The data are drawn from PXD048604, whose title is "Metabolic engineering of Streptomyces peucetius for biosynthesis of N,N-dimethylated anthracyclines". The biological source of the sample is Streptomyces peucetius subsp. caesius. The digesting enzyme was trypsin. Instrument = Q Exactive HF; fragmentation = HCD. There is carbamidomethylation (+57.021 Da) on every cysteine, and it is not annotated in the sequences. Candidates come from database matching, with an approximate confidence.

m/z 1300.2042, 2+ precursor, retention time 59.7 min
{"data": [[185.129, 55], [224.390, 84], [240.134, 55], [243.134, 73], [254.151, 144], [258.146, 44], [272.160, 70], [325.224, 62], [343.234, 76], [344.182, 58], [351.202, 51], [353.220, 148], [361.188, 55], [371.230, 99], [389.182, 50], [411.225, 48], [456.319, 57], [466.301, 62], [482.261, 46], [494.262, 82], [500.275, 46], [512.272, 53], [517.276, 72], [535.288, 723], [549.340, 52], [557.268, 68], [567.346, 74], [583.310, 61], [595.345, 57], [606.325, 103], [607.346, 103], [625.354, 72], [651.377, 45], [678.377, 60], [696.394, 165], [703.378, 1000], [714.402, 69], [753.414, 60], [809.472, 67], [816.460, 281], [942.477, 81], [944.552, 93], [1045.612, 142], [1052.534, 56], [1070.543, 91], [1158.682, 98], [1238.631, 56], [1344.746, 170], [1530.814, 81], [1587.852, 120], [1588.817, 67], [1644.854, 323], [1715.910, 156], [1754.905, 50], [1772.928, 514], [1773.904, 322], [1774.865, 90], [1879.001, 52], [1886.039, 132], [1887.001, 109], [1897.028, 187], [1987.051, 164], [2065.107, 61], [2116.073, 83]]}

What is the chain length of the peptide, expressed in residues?
The peptide is 27 residues long.

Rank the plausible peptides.
- LASVLETLGAGGGEGEITKLPAPSGFK (99%)

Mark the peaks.
m/z 185.129: b2+
m/z 240.134: ASV-H2O internal
m/z 243.134: LE internal
m/z 254.151: b3-H2O+
m/z 258.146: ASV internal
m/z 272.160: b3+
m/z 343.234: a4+
m/z 344.182: LET internal
m/z 351.202: y3+
m/z 353.220: b4-H2O+
m/z 371.230: b4+
m/z 389.182: PSGF internal
m/z 456.319: ITKL internal
m/z 466.301: b5-H2O+
m/z 517.276: y5-H2O+
m/z 535.288: y5+
m/z 557.268: PAPSGF internal
m/z 595.345: b6-H2O+
m/z 606.325: y6+
m/z 696.394: b7-H2O+
m/z 703.378: y7+
m/z 714.402: b7+
m/z 809.472: b8-H2O+
m/z 816.460: y8+
m/z 944.552: y9+
m/z 1045.612: y10+
m/z 1158.682: y11+
m/z 1344.746: y13+
m/z 1530.814: y15+
m/z 1587.852: y16+
m/z 1644.854: y17+
m/z 1715.910: y18+
m/z 1754.905: y19-H2O+
m/z 1772.928: y19+
m/z 1879.001: b20-H2O+
m/z 1897.028: b20+
m/z 1987.051: y21+
m/z 2065.107: b22+
m/z 2116.073: y22+

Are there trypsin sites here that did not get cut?
The enzyme failed to cut after K19, giving a count of 1.

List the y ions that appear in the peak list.
y3, y5, y6, y7, y8, y9, y10, y11, y13, y15, y16, y17, y18, y19, y21 and y22.

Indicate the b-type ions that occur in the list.
b2, b3, b4, b7, b20 and b22.

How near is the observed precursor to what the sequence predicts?
+1.3 ppm, based on a calculated m/z of 1300.2025.